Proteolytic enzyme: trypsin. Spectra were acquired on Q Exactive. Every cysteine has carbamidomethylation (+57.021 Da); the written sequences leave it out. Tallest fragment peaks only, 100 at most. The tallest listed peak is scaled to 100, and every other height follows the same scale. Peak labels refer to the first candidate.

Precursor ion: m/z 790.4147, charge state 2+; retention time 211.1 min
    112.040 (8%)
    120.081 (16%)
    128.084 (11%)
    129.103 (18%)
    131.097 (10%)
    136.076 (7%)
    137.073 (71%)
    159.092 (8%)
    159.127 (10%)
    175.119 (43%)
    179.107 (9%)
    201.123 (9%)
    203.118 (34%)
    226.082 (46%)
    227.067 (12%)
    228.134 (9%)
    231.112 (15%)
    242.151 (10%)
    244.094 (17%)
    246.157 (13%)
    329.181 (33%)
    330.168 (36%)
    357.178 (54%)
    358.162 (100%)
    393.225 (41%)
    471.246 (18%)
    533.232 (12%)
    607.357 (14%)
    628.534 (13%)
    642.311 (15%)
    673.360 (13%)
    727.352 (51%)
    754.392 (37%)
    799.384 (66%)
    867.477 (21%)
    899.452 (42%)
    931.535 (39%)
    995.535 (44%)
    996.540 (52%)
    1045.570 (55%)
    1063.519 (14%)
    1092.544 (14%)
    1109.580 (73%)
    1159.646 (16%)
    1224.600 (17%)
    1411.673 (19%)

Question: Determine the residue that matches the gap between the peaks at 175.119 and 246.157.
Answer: The two peaks differ by 71.038; this matches alanine (A), residue mass 71.037.

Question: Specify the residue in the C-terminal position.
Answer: Arginine [R].

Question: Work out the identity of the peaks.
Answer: y1 +R 175.12, y2 +A 246.16, y3 +F 393.23, y5 +TI 607.36, y6 +M(ox) 754.39, y7 +I 867.48, y9 +GA 995.54, y10 +N 1109.58, b3 +(ac)-SDL 358.16, b4 +L 471.25, b6 +NG 642.31, y9-CH4SO 931.54, y10-NH3 1092.54, b2-H2O 227.07, a3 330.17, internal GAI 242.15, F immonium 120.08, y9 isotope 996.54

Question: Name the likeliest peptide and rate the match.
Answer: {"(ac)-SDLLNGAIM(ox)TIFAR": 0.99}

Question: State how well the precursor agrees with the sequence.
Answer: The mass error is +4.6 ppm, as the calculated m/z is 790.4111.